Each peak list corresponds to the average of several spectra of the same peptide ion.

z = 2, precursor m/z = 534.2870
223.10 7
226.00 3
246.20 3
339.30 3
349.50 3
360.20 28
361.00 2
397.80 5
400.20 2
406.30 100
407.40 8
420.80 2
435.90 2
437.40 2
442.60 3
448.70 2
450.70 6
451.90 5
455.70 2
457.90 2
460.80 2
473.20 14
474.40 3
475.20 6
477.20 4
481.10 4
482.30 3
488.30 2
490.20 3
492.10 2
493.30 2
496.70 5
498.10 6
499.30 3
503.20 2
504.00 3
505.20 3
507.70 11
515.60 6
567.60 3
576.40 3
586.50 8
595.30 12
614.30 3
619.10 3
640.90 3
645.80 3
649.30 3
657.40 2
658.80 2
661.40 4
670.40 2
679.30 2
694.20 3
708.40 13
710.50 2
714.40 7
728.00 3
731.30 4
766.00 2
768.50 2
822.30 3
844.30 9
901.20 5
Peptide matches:
1) C(+39.99)IPQLLNAR: 0.99
Mods: cyclised carbamidomethylation on C1; Monoisotopic mass: 1066.5594 Da; Share of listed intensity explained: 49%; Cleavages seen: 6 of 8; Species: Schizosaccharomyces pombe
Explained peaks: 246.20 y2+; 360.20 y3+; 406.30 y7++; 473.20 y4+; 474.40 y4+ isotope; 586.50 y5+; 595.30 b5+; 708.40 b6+; 714.40 y6+

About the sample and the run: Taxon: Schizosaccharomyces pombe. Fragment ions were generated by CID. Low-resolution MS/MS; allow 0.5 m/z on fragment masses.